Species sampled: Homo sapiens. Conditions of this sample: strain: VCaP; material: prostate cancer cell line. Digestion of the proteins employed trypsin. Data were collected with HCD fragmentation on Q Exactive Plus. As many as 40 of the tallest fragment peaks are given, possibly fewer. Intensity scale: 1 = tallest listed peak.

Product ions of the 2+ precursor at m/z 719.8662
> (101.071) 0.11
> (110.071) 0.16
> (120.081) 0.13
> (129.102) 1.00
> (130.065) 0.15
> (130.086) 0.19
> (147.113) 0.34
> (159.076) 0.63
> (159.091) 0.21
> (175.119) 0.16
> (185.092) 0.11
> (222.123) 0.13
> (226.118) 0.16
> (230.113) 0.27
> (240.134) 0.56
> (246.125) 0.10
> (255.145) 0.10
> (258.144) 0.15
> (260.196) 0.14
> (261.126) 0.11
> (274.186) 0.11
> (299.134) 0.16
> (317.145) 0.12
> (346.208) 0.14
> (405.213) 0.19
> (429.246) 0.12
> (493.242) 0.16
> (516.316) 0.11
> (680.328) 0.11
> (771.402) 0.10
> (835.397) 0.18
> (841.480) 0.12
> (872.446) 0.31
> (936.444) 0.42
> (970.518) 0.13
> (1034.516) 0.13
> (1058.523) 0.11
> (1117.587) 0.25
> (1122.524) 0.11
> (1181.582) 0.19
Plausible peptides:
1. EKFEEM(ox)IQQIK (prob. 99%)
Mods: oxidation on M6; Molecular formula: C63H103N15O21S; Matched intensity: 46%; Cleavages seen: 5 of 10; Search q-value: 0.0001; Organism: Homo sapiens; Residues the ladder does not order: E1-K2, E4-I7
Peak identities: 129.102 is y1-H2O; 240.134 is b2-H2O; 147.113 is y1; 1117.587 is y9-CH4SO; 1181.582 is y9; 130.086 is y1-NH3; 405.213 is b3; 258.144 is b2; 260.196 is y2; 120.081 is imm(F); 970.518 is y8-CH4SO; 1034.516 is y8; 841.480 is y7-CH4SO; 516.316 is y4; 101.071 is imm(Q)
Likely interfering peptide: TGASWTDNIM(ox)AQK [z=2] - 159.076 is b2; 230.113 is b3; 317.145 is b4; 346.208 is y3; 493.242 is y4; 835.397 is y7; 936.444 is y8; 1122.524 is y9